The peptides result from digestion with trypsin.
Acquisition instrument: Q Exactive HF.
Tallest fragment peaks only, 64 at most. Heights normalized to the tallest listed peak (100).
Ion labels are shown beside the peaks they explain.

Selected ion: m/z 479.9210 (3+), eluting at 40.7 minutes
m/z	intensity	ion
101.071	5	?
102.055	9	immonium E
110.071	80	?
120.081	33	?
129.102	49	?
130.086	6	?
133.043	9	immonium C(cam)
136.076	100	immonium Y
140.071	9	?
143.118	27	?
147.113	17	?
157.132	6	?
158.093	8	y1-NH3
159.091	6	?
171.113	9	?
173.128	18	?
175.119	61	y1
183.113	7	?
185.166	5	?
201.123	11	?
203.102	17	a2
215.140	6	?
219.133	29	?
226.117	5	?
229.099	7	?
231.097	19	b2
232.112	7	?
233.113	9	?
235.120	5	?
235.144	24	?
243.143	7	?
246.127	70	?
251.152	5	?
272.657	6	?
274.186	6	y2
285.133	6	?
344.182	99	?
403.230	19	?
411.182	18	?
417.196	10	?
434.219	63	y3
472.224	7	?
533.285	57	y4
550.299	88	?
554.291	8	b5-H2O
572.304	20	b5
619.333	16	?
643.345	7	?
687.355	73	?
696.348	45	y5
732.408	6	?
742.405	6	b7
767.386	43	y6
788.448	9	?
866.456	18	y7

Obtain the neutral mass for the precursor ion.
Applying (m/z − 1.00728) × 3 yields 1436.741 Da.

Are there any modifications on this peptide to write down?
Yes. Modification list: carbamidomethylation on C10.

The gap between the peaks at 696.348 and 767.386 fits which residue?
The residue mass of alanine (A) is 71.037, which matches the gap of 71.038.

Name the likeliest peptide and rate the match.
- TENKVVAYVC(cam)VR (confident)

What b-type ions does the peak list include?
b2, b5 and b7.

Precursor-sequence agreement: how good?
The error is -2.4 ppm, given a calculated m/z of 479.9221.